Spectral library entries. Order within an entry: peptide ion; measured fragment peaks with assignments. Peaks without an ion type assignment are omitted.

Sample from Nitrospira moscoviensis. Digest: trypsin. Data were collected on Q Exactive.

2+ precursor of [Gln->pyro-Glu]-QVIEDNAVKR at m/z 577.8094
84.045 5 a1
84.081 6 imm K-NH3
86.097 100 imm L/I
102.055 14 imm E
175.118 23 y1
183.112 8 a2
215.138 4 internal-IE-CO
243.133 6 internal-IE
303.213 7 y2
324.189 6 b3
402.279 6 y3
407.212 8 y7-H2O(2+)
472.760 9 y8(2+)
473.317 4 y4
587.359 18 y5
685.362 4 y6-NH3
702.385 21 y6
814.401 5 y7-NH3
831.425 22 y7
How sure: firm, 99%

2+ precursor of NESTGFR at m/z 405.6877
60.045 17 imm S
84.044 43 imm E-H2O
87.055 94 a1
102.055 75 imm E
112.086 22 imm R-NH3
120.080 47 imm F
158.091 30 y1-NH3
175.118 90 y1
216.096 71 a2
226.080 32 b2-H2O
244.091 24 b2
322.186 21 y2
379.206 59 y3
480.252 49 y4
567.284 100 y5
How sure: firm, 99%

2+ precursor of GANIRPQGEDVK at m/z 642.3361
101.071 10 a2
129.065 9 b2
129.102 70 y1-H2O
130.086 43 y1-NH3
147.112 86 y1
159.076 6 internal-GE-CO
187.070 16 internal-GE
228.169 9 y2-H2O
243.108 10 b3
246.180 60 y2
361.206 5 y3
512.292 14 b5
527.210 11 internal-PQGED
772.375 8 y7
923.470 10 b9
1038.490 100 b10
1137.570 9 b11
How sure: firm, 99%

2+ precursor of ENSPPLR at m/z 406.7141
60.045 15 imm S
70.065 73 imm P
84.044 32 imm E-H2O
87.055 3 imm N
102.055 19 a1
157.096 13 internal-SP-CO
167.081 5 internal-SP-H2O
175.118 40 y1
185.091 7 internal-SP
226.080 34 b2-H2O
227.065 4 b2-NH3
241.656 48 y4(2+)
244.091 9 b2
276.167 4 y5-H2O(2+)
288.201 10 y2
313.111 6 b3-H2O
367.242 4 y3-H2O
368.224 6 y3-NH3
385.253 100 y3
465.278 4 y4-NH3
482.305 55 y4
569.336 25 y5
How sure: firm, 99%

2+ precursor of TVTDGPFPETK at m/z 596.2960
84.045 6 imm E-H2O
84.081 16 imm K-NH3
102.055 3 imm E
129.102 14 y1-H2O
130.086 7 y1-NH3
147.112 11 y1
173.128 100 a2
201.122 28 b2
217.082 5 internal-TD
227.103 4 internal-PE
248.159 12 y2
359.188 3 y3-H2O
474.252 33 y4
775.394 15 y7
890.414 4 y8
991.462 13 y9
How sure: firm, 99%